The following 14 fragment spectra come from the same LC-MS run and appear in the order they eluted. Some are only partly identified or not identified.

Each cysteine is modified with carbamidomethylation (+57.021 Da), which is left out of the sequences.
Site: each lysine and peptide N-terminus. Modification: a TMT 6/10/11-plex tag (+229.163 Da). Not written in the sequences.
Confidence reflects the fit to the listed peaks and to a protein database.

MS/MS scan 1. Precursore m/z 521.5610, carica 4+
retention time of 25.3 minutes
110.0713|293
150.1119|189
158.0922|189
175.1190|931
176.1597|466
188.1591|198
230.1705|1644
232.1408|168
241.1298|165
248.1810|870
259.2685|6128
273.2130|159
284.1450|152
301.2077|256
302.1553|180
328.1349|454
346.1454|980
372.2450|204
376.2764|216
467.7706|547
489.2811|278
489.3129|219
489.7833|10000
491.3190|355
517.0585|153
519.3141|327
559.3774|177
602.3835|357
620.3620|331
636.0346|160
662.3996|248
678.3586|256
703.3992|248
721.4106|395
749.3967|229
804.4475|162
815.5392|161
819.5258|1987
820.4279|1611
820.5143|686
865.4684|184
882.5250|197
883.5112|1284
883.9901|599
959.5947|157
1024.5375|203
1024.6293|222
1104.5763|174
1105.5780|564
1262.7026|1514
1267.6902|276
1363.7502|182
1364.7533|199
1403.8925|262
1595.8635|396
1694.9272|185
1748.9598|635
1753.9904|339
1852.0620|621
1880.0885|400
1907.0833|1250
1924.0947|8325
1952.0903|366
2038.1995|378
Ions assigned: y1-17 (158.0922), y1 (175.1190), whole tag (230.1705), y3-17 (602.3835), b3 (815.5392), y5 (819.5258), b5 (959.5947), b8 (1262.7026), b9 (1363.7502), b9 M+1 (1364.7533)
Rank 1: VKEGSTSDTVSKR at M+2
Estimated confidence: high
Bonds covered: 5 of 12
Source protein: Swarming motility protein SwrC (swrC, O31501)
Neutral mass: 2082.215 Da (M+2 peak)

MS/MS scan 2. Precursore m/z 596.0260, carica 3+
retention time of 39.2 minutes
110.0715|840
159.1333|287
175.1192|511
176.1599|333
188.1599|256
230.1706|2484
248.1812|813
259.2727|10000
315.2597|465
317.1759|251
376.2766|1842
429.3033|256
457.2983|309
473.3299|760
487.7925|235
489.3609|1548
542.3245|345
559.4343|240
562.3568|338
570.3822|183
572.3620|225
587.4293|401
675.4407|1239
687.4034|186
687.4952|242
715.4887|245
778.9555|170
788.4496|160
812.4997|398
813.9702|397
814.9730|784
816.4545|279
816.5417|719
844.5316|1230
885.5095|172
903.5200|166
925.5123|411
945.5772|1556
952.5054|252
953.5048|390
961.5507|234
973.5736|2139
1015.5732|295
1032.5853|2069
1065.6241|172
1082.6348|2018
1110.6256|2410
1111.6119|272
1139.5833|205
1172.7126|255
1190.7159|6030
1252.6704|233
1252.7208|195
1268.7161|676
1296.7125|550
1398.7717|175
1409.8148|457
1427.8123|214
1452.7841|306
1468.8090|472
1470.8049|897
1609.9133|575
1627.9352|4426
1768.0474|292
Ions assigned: imm(H) (110.0715), whole tag (230.1706), y1 (376.2766), y2 (489.3609), a1 (559.4343), b1 (587.4293), y3 (675.4407), a2 (687.4952), b2 (715.4887), y4 (812.4997), a3 (816.5417), b3 (844.5316), a4 (945.5772), b4 (973.5736), a5 (1082.6348), b5 (1110.6256), a6 (1268.7161), b6 (1296.7125)
Rank 1: KQEEHWLK at M+1
Estimated confidence: very high
Bonds covered: 7 of 7
Source protein: Surfactin synthase subunit 1 (srfAA, P27206)
Neutral mass: 1785.056 Da (M+1 peak)

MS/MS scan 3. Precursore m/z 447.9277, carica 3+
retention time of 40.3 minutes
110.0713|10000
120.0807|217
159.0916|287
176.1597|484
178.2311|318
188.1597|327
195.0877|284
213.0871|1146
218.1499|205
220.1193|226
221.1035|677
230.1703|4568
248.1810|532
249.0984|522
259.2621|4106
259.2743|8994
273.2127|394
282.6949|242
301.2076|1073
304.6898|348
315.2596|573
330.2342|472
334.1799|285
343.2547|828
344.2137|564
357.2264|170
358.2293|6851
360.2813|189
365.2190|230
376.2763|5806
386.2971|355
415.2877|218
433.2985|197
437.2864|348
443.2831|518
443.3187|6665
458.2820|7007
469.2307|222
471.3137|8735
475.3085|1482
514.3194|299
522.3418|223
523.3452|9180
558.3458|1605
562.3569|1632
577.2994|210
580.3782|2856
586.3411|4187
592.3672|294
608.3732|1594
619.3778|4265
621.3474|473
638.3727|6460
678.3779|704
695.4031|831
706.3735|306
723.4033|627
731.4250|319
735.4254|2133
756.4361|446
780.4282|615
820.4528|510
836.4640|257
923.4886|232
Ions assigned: imm(H) (110.0713), imm(W) (159.0916), whole tag (230.1703), a1 (315.2596), b1 (343.2547), y1 (376.2763), b2 (458.2820), a3 (558.3458), y2 (562.3569), b3 (586.3411), y3 (619.3778), a4 (695.4031), b4-17 (706.3735), b4 (723.4033), y4 (756.4361), b5 (780.4282)
Rank 1: LN[+0.9840]QHGWK
Estimated confidence: very high
Bonds covered: 6 of 6
Neutral mass: 1340.761 Da

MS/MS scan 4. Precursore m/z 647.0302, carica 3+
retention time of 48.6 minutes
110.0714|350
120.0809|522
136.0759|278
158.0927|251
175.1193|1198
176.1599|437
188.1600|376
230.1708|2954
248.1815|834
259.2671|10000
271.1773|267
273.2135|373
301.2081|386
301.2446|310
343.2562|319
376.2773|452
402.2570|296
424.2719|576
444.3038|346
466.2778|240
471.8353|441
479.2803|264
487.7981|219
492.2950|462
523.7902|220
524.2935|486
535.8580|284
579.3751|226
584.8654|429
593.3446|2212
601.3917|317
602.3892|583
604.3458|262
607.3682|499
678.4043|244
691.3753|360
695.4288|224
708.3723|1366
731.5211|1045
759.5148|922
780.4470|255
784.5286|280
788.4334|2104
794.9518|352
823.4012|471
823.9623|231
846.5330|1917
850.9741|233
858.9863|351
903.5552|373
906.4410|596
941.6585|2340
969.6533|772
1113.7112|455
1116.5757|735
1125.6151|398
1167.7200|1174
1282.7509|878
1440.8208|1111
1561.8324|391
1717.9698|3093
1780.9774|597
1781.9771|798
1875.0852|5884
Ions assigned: imm(F) (120.0809), y1-17 (158.0927), y1 (175.1193), whole tag (230.1708), y2-17 (271.1773), a1 (273.2135), b1 (301.2081), b2 (402.2570), y4 (492.2950), y5 (593.3446), y6 (708.3723), a3 (731.5211), b3 (759.5148), y7 (823.4012), y8-64 (906.4410), a5 (941.6585), b5 (969.6533), y10-64 (1116.5757), b7-64 (1167.7200), b8-64 (1282.7509), b10-64 (1440.8208)
Rank 1: ATKPIM[+15.9949]N[+0.9840]DTGFIR
Estimated confidence: high
Bonds covered: 9 of 12
Source protein: Putative endonuclease MutS2 (mutSB, P94545)
Neutral mass: 1938.069 Da

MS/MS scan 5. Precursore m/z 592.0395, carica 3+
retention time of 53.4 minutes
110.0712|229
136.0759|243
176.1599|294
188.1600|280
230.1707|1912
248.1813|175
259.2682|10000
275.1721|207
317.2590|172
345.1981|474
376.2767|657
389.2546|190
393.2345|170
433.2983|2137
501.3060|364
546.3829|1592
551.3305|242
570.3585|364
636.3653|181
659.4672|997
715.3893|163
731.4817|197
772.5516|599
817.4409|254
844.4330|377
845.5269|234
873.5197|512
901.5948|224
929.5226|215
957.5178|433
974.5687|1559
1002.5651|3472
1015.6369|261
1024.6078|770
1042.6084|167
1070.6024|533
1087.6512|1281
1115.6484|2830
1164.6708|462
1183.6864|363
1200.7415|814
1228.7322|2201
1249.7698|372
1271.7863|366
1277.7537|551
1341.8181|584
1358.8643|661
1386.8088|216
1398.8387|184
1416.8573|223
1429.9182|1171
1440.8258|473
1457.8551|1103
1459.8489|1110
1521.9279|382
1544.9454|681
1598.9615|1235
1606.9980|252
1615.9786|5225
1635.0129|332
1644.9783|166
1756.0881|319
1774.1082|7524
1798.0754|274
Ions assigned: whole tag (230.1707), b1 (345.1981), y1 (376.2767), y2 (433.2983), y3 (546.3829), y4 (659.4672), a3 (731.4817), y5 (772.5516), a4 (845.5269), b4 (873.5197), y6 (901.5948), a5 (974.5687), b5 (1002.5651), y7 (1015.6369), a6 (1087.6512), b6 (1115.6484), a7 (1200.7415), b7 (1228.7322), b8 (1341.8181), b9 (1398.8387), y9 (1429.9182), precursor (1774.1082)
Rank 1: N[+0.9840]GKNELLLGK
Estimated confidence: very high
Bonds covered: 8 of 9
Source protein: Uncharacterized zinc protease YmxG (ymxG, Q04805)
Neutral mass: 1773.097 Da

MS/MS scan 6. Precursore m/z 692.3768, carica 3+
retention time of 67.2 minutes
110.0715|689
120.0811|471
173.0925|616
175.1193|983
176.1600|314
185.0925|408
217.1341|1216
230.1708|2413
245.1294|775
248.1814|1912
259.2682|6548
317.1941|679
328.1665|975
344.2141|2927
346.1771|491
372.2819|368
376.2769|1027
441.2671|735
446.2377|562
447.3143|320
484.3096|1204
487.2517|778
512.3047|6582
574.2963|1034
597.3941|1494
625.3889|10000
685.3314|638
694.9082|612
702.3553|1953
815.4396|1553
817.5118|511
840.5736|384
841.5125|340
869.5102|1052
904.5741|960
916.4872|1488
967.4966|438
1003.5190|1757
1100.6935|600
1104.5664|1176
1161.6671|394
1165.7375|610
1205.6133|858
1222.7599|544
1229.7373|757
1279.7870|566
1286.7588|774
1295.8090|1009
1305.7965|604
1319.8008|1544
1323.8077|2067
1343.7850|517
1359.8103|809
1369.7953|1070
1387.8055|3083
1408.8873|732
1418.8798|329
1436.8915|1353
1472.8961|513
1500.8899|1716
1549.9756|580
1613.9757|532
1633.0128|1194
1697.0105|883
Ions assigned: imm(F) (120.0811), y1 (175.1193), int(PF-28) (217.1341), whole tag (230.1708), int(PF) (245.1294), y3 (317.1941), int(PFT-18) (328.1665), b1 (344.2141), int(PFT) (346.1771), b2 (441.2671), y4 (446.2377), a3 (484.3096), b3 (512.3047), y5 (574.2963), a4 (597.3941), b4 (625.3889), y6-17 (685.3314), y6 (702.3553), y7 (815.4396), a6 (841.5125), b6 (869.5102), y8 (916.4872), y9 (1003.5190), y10 (1104.5664), y11 (1205.6133)
Rank 1: NPALPFTTSTLQQEAAR at M+1
Estimated confidence: very high
Bonds covered: 14 of 16
Source protein: DNA topoisomerase 1 (topA, P39814)
Neutral mass: 2074.109 Da (M+1 peak)

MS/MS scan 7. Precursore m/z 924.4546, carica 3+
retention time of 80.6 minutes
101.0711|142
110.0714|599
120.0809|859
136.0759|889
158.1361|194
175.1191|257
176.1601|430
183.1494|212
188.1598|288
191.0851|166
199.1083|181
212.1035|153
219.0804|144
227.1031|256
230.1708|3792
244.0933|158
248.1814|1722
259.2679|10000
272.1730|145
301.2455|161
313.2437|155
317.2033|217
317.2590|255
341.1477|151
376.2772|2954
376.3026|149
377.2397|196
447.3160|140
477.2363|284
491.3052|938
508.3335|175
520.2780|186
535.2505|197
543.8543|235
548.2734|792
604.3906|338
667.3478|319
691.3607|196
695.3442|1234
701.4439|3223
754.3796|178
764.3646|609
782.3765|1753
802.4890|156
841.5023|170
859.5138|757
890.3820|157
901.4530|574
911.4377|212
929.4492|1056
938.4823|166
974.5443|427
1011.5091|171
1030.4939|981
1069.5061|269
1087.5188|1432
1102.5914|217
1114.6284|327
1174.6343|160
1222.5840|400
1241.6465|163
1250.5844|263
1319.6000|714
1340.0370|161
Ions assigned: imm(Q) (101.0711), imm(F) (120.0809), imm(Y) (136.0759), int(M[+15.9949]A-28) (191.0851), int(TP) (199.1083), int(M[+15.9949]A) (219.0804), whole tag (230.1708), int(QD) (244.0933), b1 (317.2033), y1 (376.2772), b2 (477.2363), y2 (491.3052), a3 (520.2780), b3 (548.2734), y3 (604.3906), a4 (667.3478), b4 (695.3442), y4 (701.4439), a5 (754.3796), b5-18 (764.3646), b5 (782.3765), y5 (802.4890), y6-18 (841.5023), y6 (859.5138), a6 (901.4530), b6-18 (911.4377), b6 (929.4492), y7 (974.5443), b7 (1030.4939), b8-18 (1069.5061), b8 (1087.5188), y8 (1102.5914), a9 (1222.5840), b9 (1250.5844), b10-18 (1319.6000)
Rank 1: SCAFSFTGYSLM[+15.9949]AQDGTPLDK at M+1
Estimated confidence: very high
Bonds covered: 17 of 20
Source protein: Putative teichuronic acid biosynthesis glycosyltransferase TuaG (tuaG, O32268)
Neutral mass: 2770.342 Da (M+1 peak)

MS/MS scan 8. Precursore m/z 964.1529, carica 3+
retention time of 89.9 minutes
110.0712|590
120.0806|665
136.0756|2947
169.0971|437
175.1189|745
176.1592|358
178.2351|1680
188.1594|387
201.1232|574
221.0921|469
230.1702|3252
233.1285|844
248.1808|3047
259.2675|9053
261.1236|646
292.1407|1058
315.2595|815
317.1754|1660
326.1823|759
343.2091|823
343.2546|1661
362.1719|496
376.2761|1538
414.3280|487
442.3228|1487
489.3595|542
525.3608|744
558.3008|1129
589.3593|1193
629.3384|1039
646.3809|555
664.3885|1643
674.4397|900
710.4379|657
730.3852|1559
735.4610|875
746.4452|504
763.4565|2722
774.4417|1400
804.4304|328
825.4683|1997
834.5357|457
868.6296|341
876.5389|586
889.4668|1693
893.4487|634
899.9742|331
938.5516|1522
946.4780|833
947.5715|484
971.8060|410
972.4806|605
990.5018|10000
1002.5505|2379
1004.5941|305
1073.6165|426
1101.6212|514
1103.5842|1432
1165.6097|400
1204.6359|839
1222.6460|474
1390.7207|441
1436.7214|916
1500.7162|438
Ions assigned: imm(Y) (136.0756), int(PA) (169.0971), y1 (175.1189), int(YG) (221.0921), whole tag (230.1702), int(PY-28) (233.1285), int(PY) (261.1236), a1 (315.2595), y3-17 (326.1823), y3 (343.2091), b1 (343.2546), int(PYT) (362.1719), a2 (414.3280), b2 (442.3228), b3-64 (525.3608), y6 (558.3008), b3 (589.3593), y7 (629.3384), b4 (646.3809), b5-64 (710.4379), y8 (730.3852), a5 (746.4452), b5 (774.4417), b6-64 (825.4683), b6 (889.4668), y9 (893.4487), b7-64 (938.5516), y10 (990.5018), b7 (1002.5505), b8-64 (1101.6212), y11 (1103.5842), b8 (1165.6097), y12 (1204.6359), b9 (1222.6460), y13 (1390.7207), b11-64 (1436.7214), b11 (1500.7162)
Rank 1: IVM[+15.9949]GQN[+0.9840]LYGYDWTLPYTAGGTPAR
Estimated confidence: very high
Bonds covered: 19 of 23
Neutral mass: 2889.437 Da

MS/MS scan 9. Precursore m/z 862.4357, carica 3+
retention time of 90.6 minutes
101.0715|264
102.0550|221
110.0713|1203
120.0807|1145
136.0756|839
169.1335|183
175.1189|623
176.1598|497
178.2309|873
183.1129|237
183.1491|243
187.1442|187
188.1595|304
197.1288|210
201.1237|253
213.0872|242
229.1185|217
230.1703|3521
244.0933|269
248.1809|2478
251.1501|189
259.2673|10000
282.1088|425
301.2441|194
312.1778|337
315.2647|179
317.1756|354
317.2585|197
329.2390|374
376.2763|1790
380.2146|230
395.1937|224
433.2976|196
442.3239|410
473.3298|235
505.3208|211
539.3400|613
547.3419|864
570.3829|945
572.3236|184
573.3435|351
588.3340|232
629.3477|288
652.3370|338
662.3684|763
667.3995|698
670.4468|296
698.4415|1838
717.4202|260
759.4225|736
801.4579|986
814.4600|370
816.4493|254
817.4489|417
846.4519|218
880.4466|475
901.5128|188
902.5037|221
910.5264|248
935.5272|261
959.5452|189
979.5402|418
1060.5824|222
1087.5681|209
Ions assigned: imm(Q) (101.0715), imm(E) (102.0550), imm(F) (120.0807), imm(Y) (136.0756), whole tag (230.1703), y1 (376.2763), y2 (539.3400), b3-64 (588.3340), b3 (652.3370), y4 (667.3995), y5 (814.4600), b5-64 (816.4493), b5-64 M+1 (817.4489), b5 (880.4466), y6 (901.5128), y8 (1087.5681)
Rank 1: M[+15.9949]FQIDLNCDLGESFGAYK at M+3
Estimated confidence: high
Bonds covered: 8 of 17
Source protein: 5-oxoprolinase subunit A (pxpA, P42963)
Neutral mass: 2584.285 Da (M+3 peak)

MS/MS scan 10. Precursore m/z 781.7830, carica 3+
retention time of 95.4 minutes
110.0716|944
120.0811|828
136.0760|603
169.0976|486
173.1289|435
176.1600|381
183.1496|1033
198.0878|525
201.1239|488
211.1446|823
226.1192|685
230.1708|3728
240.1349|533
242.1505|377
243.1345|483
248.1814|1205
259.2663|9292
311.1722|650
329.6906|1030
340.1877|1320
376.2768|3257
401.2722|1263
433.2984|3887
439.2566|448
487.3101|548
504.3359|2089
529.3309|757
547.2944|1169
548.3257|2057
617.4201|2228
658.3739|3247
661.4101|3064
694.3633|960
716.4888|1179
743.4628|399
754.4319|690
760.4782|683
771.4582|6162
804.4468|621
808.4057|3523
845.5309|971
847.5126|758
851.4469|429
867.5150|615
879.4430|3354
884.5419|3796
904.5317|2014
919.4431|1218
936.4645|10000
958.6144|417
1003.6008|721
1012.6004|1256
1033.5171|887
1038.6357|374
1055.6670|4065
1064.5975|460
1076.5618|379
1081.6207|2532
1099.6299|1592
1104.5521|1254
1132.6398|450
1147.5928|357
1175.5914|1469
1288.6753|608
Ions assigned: imm(F) (120.0811), int(AGP) (226.1192), whole tag (230.1708), int(PAA) (240.1349), int(PLE) (340.1877), y1 (376.2768), int(PLEV) (439.2566), y2-17 (487.3101), y2 (504.3359), b3 (547.2944), y3 (617.4201), b4 (694.3633), y4 (716.4888), b5 (808.4057), y5 (845.5309), a6 (851.4469), b6 (879.4430), b7-17 (919.4431), b7 (936.4645), y6 (958.6144), b8 (1033.5171), y7-17 (1038.6357), y7 (1055.6670), a9 (1076.5618), b9 (1104.5521), a10 (1147.5928), b10 (1175.5914), b11 (1288.6753)
Rank 1: TTN[+0.9840]FNAGPAALPLEVLQK
Estimated confidence: high
Bonds covered: 15 of 17
Source protein: Phosphoserine aminotransferase (serC, P80862)
Neutral mass: 2342.327 Da

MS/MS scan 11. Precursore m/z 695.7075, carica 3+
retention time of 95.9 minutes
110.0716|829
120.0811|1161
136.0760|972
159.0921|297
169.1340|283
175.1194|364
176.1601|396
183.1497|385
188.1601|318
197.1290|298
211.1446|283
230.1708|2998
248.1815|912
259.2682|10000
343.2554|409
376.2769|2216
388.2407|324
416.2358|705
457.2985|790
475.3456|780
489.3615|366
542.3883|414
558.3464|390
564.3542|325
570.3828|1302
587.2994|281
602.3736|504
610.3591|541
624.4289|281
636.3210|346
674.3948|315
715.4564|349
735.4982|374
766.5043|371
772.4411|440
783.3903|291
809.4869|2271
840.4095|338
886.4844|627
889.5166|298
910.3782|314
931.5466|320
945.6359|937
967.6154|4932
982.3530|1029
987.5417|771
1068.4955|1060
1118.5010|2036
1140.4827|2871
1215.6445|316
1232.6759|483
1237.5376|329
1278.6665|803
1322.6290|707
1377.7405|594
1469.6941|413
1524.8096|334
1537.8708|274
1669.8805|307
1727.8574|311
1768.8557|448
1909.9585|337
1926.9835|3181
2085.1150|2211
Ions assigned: imm(F) (120.0811), imm(Y) (136.0760), whole tag (230.1708), y1 (376.2769), a2 (388.2407), b2 (416.2358), y2 (475.3456), b4 (636.3210), y4 (735.4982), b5 (783.3903), b6 (840.4095), y6 (945.6359), b8 (1140.4827), b9 (1237.5376), y12 (1669.8805), precursor (2085.1150)
Rank 1: GEYGFGYDPIFIVK + a sodium ion in place of a proton (+21.982 Da) (site open)
Estimated confidence: high
Source protein: dITP/XTP pyrophosphatase (ysnA, P94558)
Neutral mass: 2084.101 Da

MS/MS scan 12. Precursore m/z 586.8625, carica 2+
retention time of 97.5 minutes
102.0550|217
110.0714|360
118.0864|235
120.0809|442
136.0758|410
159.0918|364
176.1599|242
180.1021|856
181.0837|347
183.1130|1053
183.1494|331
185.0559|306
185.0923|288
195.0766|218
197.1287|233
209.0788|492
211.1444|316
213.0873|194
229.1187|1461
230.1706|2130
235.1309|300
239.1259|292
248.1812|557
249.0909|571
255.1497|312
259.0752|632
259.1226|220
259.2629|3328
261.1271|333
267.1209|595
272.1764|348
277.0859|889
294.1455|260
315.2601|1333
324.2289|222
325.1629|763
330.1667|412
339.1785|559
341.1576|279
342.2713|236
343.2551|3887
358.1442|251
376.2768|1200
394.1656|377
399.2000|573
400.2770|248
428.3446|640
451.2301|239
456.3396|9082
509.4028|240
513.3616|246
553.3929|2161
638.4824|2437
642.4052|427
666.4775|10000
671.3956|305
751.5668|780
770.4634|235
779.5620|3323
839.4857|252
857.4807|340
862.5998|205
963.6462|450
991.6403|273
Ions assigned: imm(E) (102.0550), y1 (118.0864), int(LP-28) (183.1494), int(LP) (211.1444), y2-18 (229.1187), whole tag (230.1706), int(M[+15.9949]E-28) (249.0909), int(M[+15.9949]E-18) (259.0752), int(IM[+15.9949]) (261.1271), int(M[+15.9949]E) (277.0859), a1 (315.2601), int(LPI) (324.2289), y3-64 (330.1667), b1 (343.2551), y3 (394.1656), a2 (428.3446), b2 (456.3396), b3 (553.3929), a4 (638.4824), b4 (666.4775), a5 (751.5668), b5 (779.5620), b6-64 (862.5998), b7-64 (991.6403)
Rank 1: ILPIIM[+15.9949]EV
Estimated confidence: low
Lower-ranked matches: IIPIIM[+15.9949]EV (low)
Neutral mass: 1171.710 Da

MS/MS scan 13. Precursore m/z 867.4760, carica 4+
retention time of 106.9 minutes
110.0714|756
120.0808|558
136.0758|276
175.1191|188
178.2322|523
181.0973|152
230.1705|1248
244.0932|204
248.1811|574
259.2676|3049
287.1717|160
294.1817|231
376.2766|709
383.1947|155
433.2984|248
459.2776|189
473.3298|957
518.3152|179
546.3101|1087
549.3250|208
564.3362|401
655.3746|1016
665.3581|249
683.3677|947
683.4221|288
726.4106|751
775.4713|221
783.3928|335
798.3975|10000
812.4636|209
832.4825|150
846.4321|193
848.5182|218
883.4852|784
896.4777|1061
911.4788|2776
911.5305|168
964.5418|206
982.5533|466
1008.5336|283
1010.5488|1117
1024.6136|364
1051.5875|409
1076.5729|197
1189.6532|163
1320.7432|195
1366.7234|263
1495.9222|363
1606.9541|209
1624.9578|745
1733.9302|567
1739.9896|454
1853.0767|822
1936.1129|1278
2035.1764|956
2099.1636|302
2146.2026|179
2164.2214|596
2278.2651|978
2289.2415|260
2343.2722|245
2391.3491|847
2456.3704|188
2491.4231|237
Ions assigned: imm(H) (110.0714), y1 (175.1191), whole tag (230.1705), int(NE) (244.0932), b3 (459.2776), a4 (518.3152), b4 (546.3101), a5 (655.3746), b5-18 (665.3581), b5 (683.3677), y6 (683.4221), b6 (798.3975), y7 (812.4636), a7 (883.4852), b7 (911.4788), y8 (911.5305), a8 (982.5533), b8 (1010.5488), y9 (1024.6136), b11 (1366.7234), y11 (1495.9222), y12-18 (1606.9541), y12 (1624.9578), y13 (1739.9896), y14 (1853.0767), y15-64 (1936.1129), y16-64 (2035.1764), y16 (2099.1636), y17-64 (2164.2214), y18-64 (2278.2651), y19-64 (2391.3491)
Rank 1: ATGSHDLVLNEVM[+15.9949]LDENKLVELLQGPR at M+2
Estimated confidence: high
Bonds covered: 16 of 26
Source protein: Putative acyl-CoA dehydrogenase YdbM (ydbM, P96608)
Neutral mass: 3465.875 Da (M+2 peak)

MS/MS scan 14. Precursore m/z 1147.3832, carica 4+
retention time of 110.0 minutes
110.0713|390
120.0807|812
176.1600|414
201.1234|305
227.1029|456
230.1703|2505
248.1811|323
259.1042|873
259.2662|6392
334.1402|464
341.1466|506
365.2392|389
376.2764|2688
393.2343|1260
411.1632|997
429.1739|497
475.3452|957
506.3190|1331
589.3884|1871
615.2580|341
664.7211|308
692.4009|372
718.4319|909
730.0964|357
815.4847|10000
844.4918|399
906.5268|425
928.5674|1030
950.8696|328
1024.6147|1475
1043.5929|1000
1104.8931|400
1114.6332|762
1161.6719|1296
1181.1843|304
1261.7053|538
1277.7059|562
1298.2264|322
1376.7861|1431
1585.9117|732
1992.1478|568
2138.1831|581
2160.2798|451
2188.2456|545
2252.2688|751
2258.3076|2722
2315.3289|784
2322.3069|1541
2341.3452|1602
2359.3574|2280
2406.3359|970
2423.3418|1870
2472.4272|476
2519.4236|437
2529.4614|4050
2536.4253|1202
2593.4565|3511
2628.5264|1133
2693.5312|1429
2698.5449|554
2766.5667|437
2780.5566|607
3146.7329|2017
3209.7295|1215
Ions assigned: imm(F) (120.0807), int(SI) (201.1234), int(PE) (227.1029), whole tag (230.1703), int(FAD) (334.1402), int(PEN) (341.1466), a1 (365.2392), y1 (376.2764), b1 (393.2343), y2 (475.3452), b2 (506.3190), y3 (589.3884), y4 (718.4319), y5 (815.4847), y6 (928.5674), y7 (1043.5929), y8 (1114.6332), y9 (1261.7053), b8 (1376.7861), b12 (2138.1831), b14-64 (2258.3076), b14 (2322.3069), b15-64 (2359.3574), b15-17 (2406.3359), b15 (2423.3418), b16-64 (2472.4272), b16-17 (2519.4236), b17-64 (2529.4614), b16 (2536.4253), b17 (2593.4565), b18-64 (2628.5264), b23 (3209.7295)
Rank 1: YLPATEKDKQEM[+15.9949]LATIGVSSIDDLFADIPENVK at M+3
Estimated confidence: very high
Bonds covered: 18 of 32
Source protein: Probable glycine dehydrogenase (decarboxylating) subunit 1 (gcvPA, P54376)
Neutral mass: 4585.504 Da (M+3 peak)

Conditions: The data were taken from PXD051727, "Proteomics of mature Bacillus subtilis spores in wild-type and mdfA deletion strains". The sample derives from Bacillus subtilis PY79. The study asks how metabolic differentiation during sporulation, which depends on the mdfA (yjbA) gene, affects the proteome of mature Bacillus subtilis spores. Wild-type and mdfA deletion spores were labelled with two TMT10plex tags (129C and 130N), combined, and split into eight high-pH reversed-phase fractions. Spores lysed in 8 M urea, reduced with TCEP, alkylated with chloroacetamide, digested with LysC and trypsin, C18 desalted, TMT10plex labelled, high-pH reversed-phase fractionated into 8 fractions; nano-UPLC C18 with Orbitrap Fusion Lumos HCD data-dependent acquisition. Experimental condition: strain: PY79; material: mature spores; extract: high pH reversed-phase peptide fraction; fraction: 5. Proteins were subjected to digestion with trypsin.